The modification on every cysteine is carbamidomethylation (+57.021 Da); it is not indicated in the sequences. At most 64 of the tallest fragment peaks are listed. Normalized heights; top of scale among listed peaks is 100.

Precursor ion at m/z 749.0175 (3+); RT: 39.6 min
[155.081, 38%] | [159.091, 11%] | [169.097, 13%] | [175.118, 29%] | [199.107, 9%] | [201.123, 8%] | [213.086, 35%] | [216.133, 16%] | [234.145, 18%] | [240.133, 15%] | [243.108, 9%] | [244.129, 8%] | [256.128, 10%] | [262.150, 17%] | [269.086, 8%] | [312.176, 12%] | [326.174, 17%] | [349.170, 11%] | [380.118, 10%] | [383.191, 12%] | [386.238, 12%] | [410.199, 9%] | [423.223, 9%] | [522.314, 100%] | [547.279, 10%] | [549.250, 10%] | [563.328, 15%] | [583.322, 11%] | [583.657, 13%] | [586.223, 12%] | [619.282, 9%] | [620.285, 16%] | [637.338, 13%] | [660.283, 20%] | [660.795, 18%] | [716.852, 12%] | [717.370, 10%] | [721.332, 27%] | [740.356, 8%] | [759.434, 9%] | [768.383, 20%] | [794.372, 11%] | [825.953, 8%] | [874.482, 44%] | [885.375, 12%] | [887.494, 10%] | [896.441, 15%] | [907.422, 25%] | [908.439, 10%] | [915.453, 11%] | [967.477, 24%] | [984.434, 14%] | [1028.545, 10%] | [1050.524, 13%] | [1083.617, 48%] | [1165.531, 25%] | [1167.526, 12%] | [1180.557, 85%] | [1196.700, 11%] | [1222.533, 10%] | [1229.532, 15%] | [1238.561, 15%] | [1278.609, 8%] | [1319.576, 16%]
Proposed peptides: {"AATPAASTPGTPGGNSWTAAEDSK": 0.90}
Mods: none
Calculated monoisotopic mass: 2244.0295 Da
Mass error: +0.5 ppm
Explained intensity: 21%
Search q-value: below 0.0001
Species: Phaeocystis antarctica
Measured neutral mass: 2244.031 Da
Order taken from the database: A1-T3, P4-P9, G10-T11, G13-S16, A20-E21, S23-K24
Ion assignments: 159.09 imm(W), 216.13 a3, 234.15 y2, 240.13 internal PAA, 244.13 b3, 256.13 internal TPG, 349.17 y3, 410.20 internal PGTPG, 549.25 y5, 620.29 y6, 721.33 y7, 768.38 b9, 907.42 y8, 908.44 b11-H2O, 1222.53 y12, 1319.58 y13

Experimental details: The biological source of the sample is Phaeocystis antarctica. The peptides come from proteins digested with trypsin. Instrument = Q Exactive.